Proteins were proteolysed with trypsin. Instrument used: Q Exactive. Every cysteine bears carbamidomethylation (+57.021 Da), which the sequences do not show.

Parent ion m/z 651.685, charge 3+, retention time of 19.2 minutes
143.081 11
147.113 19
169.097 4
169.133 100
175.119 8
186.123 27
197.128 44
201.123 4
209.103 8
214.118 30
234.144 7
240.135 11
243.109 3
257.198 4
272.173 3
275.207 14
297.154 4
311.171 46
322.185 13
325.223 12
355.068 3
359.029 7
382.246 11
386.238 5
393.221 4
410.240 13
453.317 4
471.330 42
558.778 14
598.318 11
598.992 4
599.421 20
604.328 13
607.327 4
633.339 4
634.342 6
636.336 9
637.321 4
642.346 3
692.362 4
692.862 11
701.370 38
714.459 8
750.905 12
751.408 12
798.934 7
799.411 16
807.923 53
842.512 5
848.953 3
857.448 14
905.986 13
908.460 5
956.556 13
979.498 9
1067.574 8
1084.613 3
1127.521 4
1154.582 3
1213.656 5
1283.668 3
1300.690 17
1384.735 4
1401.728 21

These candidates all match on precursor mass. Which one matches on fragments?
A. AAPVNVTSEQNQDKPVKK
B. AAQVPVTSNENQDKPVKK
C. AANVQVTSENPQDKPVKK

A: AAPVNVTSEQNQDKPVKK. How many b and y ions does each candidate match? 19 for A, 9 for B and 9 for C.

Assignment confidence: 99%
Fragment annotation: 143.08 b2, 147.11 y1, 169.10 AP internal, 169.13 PV-CO internal, 186.12 VN-CO internal, 197.13 PV internal, 201.12 VT internal, 214.12 VN internal, 240.14 b3, 243.11 QN internal, 257.20 y2-H2O, 275.21 y2, 311.17 PVN internal, 325.22 KPV internal, 410.24 PVNV internal, 453.32 y4-H2O, 471.33 y4, 598.32 y10-H2O++, 599.42 y5, 604.33 y16+++, 607.33 y10++, 636.34 b7-NH3, 692.36 y12-H2O++, 692.86 y12-NH3++, 701.37 y12++, 714.46 y6, 750.91 y13++, 751.41 y13++ isotope, 798.93 y14-H2O++, 799.41 y14-NH3++, 807.92 y14++, 842.51 y7, 848.95 y15-NH3++, 857.45 y15++, 905.99 y16++, 956.56 y8, 979.50 b10-H2O, 1067.57 y9-NH3, 1084.61 y9, 1213.66 y10, 1283.67 y11-NH3, 1300.69 y11, 1401.73 y12